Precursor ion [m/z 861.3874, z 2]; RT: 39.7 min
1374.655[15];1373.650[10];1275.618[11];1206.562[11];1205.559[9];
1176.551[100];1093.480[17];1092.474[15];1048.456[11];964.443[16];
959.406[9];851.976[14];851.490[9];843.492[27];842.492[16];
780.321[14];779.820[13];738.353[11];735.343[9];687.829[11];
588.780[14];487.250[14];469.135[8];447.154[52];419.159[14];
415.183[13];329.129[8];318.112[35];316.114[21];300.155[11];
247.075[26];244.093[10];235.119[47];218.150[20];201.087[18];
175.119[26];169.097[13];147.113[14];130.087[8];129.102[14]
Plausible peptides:
  MDAEVPDVNIEGPDAK with a sodium ion in place of a proton (+21.982 Da) (unlocalised) [0.40]
Measured neutral mass: 1720.760 Da
Ion assignments: 147.113 y(1), 218.150 y(2), 487.250 y(5), 1176.551 y(11), 588.780 y(11)^2, 1275.618 y(12), 738.353 y(14)^2, 247.075 b(2), 318.112 b(3), 447.154 b(4), 129.102 y(1)-H2O, 130.087 y(1)-NH3, 419.159 a(4), 201.087 int(AE), 300.155 int(AEV), 316.114 int(DAE), 415.183 int(DAEV)

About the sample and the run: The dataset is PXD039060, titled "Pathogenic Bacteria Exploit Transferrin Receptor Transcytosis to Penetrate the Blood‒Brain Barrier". The sample material stems from Homo sapiens. The sample: strain: HBMEC (human brain microvascular endothelial cells). The protease used was trypsin. The mass spectrometer used was Q Exactive HF, with HCD as the fragmentation method.